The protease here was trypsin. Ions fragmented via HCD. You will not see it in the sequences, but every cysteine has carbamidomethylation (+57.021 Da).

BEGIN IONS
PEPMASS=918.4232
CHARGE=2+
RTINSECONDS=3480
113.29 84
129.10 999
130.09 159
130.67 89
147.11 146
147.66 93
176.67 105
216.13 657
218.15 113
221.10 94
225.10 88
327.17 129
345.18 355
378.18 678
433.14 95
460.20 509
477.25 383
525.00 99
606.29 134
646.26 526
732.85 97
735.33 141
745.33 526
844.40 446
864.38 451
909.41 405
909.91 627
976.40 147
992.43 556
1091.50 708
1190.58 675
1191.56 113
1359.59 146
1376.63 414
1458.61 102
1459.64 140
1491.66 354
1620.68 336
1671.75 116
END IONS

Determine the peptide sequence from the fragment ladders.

Since the precursor at m/z 918.4232 has charge 2+, its neutral mass is 1834.832 Da.

y ions: C-terminus first, starting mass water plus a proton (19.018):
y1 147.11: +128.09 = K
y2 218.15: +71.04 = A
y3 378.18: +160.03 = C(+57.02)
y4 477.25: +99.07 = V
y5 606.29: +129.04 = E
y6 735.33: +129.04 = E
y7 864.38: +129.05 = E
y8 992.43: +128.05 = Q
y9 1091.50: +99.07 = V
y10 1190.58: +99.08 = V
y12 1376.63: +186.05 = a gap (could be A + D, or E + G, in either order)
y13 1491.66: +115.03 = D
y14 1620.68: +129.02 = E
From the end of the y ladder to the whole peptide (MH+): 215.16 = a gap, left open

The b series goes from the N-terminus, and its starting value is a proton (1.007):
b2 216.13: +215.12 = a gap (could be K + S, in either order)
b3 345.18: +129.05 = E
b4 460.20: +115.02 = D
b(n) 646.26: +186.06 = a gap (could be W, or A + D, or E + G, in either order)
b(n) 745.33: +99.07 = V
b(n) 844.40: +99.07 = V
b(n) 1359.59: +515.19 = a gap, left open

These steps get as far as <215.12>ED<186.06>VVQEEEVCAK, leaving the gaps open.

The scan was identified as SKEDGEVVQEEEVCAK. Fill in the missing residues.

215.12 = SK (calculated 215.127)
186.06 = GE (calculated 186.064)
Total: 1834.825 Da calculated, 1834.832 Da from the precursor.

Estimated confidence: 99%
Matched peaks: 129.10 (y1-H2O) | 130.09 (y1-NH3) | 147.11 (y1) | 216.13 (b2) | 218.15 (y2) | 327.17 (b3-H2O) | 345.18 (b3) | 378.18 (y3) | 460.20 (b4) | 477.25 (y4) | 606.29 (y5) | 646.26 (b6) | 735.33 (y6) | 745.33 (b7) | 844.40 (b8) | 864.38 (y7) | 909.41 (precursor-H2O^2+) | 909.91 (precursor-NH3^2+) | 992.43 (y8) | 1091.50 (y9) | 1190.58 (y10) | 1359.59 (b12) | 1376.63 (y12) | 1491.66 (y13) | 1620.68 (y14)